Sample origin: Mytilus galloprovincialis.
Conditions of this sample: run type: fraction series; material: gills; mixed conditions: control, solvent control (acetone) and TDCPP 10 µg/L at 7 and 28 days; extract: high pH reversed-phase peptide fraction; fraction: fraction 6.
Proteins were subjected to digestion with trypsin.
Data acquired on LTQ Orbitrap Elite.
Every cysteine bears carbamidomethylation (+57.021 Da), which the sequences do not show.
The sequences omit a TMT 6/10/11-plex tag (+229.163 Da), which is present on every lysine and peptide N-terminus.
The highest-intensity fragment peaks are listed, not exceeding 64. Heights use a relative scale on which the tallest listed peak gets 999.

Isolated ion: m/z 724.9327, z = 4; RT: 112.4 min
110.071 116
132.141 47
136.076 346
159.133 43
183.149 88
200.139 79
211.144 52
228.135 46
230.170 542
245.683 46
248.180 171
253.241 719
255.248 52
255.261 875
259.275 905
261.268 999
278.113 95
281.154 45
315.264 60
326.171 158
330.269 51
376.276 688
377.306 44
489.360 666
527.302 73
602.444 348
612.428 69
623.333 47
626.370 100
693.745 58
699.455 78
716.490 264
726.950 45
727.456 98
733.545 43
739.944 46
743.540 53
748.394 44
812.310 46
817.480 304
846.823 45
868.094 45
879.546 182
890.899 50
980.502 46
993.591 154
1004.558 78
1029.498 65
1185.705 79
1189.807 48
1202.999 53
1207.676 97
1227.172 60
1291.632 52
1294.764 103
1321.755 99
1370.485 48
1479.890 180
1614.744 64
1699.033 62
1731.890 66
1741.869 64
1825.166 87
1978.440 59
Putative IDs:
* DKDKPAHPLDVNYNLLK: 99%
Modified residues: only the fixed ones
Monoisotopic mass: 2895.6994 Da
Precursor error: +0.8 ppm
Explained intensity: 39%
Cleavages seen: 9 of 16
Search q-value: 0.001
Species: Mytilus galloprovincialis
Precursor neutral mass: 2895.702 Da
Peak assignments:
376.276 → y1
489.360 → y2
602.444 → y3
716.490 → y4
879.546 → y5
993.591 → y6
1207.676 → y8
817.480 → b3
1479.890 → b7
699.455 → y4-NH3
326.171 → internal-PLD
110.071 → immonium H
136.076 → immonium Y
230.170 → whole tag